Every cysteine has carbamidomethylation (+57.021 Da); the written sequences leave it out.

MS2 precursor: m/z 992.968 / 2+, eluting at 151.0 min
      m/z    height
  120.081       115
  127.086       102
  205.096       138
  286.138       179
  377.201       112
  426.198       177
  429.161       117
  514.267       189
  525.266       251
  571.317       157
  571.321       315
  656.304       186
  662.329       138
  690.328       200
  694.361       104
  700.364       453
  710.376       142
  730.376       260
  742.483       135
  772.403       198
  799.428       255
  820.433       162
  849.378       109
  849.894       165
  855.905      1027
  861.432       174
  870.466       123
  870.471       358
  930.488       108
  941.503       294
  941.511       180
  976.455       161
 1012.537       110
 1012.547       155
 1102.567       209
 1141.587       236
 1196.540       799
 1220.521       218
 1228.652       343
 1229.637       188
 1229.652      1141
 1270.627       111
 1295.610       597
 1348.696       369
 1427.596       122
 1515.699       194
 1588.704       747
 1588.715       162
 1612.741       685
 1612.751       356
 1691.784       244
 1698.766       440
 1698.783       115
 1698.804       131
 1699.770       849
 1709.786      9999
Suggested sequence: FGAPPGYVGYDEGGQLTEK
Posterior probability: 99%
Formula: C90H129N21O30
Monoisotopic mass: 1983.9214 Da
Explained intensity: 53%
Bond coverage: 9 of 18
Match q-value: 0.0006
Observed mass: 1983.921 Da
Termini: one end was not made by the enzyme
Order not shown by the fragments: F1-G2, A3-P4, G6-Y7, G9-Y10, E12-L16, E18-K19
Peaks accounted for: 377.201 = y3, 861.432 = y8, 976.455 = y9, 1196.540 = y11, 1295.610 = y12, 1515.699 = y14, 1612.751 = y15, 205.096 = b2, 690.328 = b7, 1709.786 = b17, 1691.784 = b17-H2O, 662.329 = a7, 514.267 = internal PPGYV, 120.081 = imm F

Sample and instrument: Sampled organism(s): Schaalia odontolytica. The sample: material: cell wall; medium: brain heart infusion (BHI) broth; time: 24 h growth; extract: mutanolysin-released cell wall proteins. Enzyme: trypsin. Mass spectrometer: Orbitrap Fusion.